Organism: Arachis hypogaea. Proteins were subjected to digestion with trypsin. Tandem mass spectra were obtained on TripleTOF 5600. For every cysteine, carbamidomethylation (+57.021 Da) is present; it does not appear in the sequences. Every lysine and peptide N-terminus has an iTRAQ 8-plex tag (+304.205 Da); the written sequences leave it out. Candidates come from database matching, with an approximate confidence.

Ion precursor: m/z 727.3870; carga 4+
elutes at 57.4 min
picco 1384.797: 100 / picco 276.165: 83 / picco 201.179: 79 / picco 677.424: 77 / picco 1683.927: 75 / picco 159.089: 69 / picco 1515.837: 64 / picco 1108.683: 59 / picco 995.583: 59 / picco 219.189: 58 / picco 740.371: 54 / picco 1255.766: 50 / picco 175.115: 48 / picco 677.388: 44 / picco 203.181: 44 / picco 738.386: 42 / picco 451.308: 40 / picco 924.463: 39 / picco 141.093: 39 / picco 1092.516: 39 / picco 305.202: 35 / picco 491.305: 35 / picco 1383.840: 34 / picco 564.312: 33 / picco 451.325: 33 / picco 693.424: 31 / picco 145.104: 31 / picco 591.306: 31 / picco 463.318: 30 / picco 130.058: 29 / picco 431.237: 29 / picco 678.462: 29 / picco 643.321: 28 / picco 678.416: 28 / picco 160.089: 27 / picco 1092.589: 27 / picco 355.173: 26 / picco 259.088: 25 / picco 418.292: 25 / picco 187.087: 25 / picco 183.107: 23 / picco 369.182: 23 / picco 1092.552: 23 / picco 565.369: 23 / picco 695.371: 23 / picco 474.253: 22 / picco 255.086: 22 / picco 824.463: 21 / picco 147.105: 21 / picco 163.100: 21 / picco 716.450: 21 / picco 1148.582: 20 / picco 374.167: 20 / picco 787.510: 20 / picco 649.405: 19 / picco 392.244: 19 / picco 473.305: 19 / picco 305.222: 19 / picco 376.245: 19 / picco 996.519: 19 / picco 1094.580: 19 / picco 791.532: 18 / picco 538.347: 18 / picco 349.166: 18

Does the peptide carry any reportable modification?
Nope.

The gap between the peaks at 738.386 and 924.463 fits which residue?
Spacing 186.077 -> tryptophan (W), residue mass 186.079.

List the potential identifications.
{"KEELFEMVSIPAWFTVDTR": "99%"}

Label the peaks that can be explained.
276.165 = y2; 374.167 = y3-NH3; 431.237 = internal MVSI; 591.306 = y5; 738.386 = y6; 924.463 = y7; 995.583 = b3; 1092.552 = y9; 1108.683 = b4; 1255.766 = b5; 1384.797 = b6; 1515.837 = b7; 1683.927 = b9-H2O

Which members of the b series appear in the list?
b3, b4, b5, b6 and b7.

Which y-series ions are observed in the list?
y2, y5, y6, y7 and y9.